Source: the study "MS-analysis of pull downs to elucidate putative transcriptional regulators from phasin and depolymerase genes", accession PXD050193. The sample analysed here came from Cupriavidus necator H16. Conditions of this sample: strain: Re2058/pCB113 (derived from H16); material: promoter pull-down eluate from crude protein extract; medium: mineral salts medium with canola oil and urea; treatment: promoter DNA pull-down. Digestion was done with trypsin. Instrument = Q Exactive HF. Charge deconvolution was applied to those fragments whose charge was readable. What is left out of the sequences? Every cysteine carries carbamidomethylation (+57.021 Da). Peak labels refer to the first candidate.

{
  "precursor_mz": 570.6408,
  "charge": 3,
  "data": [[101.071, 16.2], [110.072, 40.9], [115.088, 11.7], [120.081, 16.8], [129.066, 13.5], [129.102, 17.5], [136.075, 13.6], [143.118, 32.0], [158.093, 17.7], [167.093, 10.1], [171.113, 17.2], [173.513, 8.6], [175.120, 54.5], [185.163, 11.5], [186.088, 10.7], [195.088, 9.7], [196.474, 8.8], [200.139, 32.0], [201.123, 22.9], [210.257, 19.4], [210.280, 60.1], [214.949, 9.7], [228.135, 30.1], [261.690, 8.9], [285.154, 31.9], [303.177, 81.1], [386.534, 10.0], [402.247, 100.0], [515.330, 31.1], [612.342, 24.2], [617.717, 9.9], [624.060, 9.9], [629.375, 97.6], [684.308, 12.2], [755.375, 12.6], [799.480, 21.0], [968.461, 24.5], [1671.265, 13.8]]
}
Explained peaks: y1 = 175.120, y3 = 303.177, y4 = 402.247, y5 = 515.330, y6 = 629.375, y8 = 799.480, b7 = 684.308, b11 = 968.461, y1-NH3 = 158.093, y6-NH3 = 612.342, a2 = 201.123, internal GA-CO = 101.071, internal GA = 129.066, internal LG-CO = 143.118, internal GH-CO = 167.093, internal LG = 171.113, internal GAG = 186.088, internal GH = 195.088, internal LN-CO = 200.139, internal LN = 228.135, internal GLN = 285.154, H immonium = 110.072, F immonium = 120.081
Sequence: DLGHGFGVGAGLNLVGAR [90%]
Elemental formula: C75H120N24O22
Monoisotopic mass: 1708.9009 Da
Mass error: -0.2 ppm
Matched intensity: 77%
Cleavages seen: 8 of 17
Precursor neutral mass: 1708.901 Da